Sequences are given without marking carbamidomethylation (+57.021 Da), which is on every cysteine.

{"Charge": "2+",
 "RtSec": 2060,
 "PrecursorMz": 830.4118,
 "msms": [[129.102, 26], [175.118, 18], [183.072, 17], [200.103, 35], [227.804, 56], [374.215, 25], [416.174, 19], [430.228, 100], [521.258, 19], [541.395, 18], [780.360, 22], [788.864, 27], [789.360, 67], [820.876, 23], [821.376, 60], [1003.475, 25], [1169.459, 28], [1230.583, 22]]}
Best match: AQESLKNKDSEPGEK (prob. 0.90)
Elemental formula: C68H114N20O28
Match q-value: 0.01
Species: Mus musculus
Neutral mass: 1658.809 Da
Residues whose order the peaks leave open: A1-Q2, E3-S4, L5-K6, N7-E11, P12-K15
Matched peaks: 430.228 = y4; 200.103 = b2; 129.102 = y1-H2O; 1003.475 = y9; 1230.583 = b11; 416.174 = b4

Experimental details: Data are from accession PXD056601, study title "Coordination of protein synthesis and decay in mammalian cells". Organism: Mus musculus. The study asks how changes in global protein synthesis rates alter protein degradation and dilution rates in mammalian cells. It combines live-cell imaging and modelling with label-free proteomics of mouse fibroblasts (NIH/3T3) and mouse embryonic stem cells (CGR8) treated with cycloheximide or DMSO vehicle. Protease for the digest: trypsin. Tandem mass spectra were obtained on Orbitrap Exploris 480 by means of HCD fragmentation.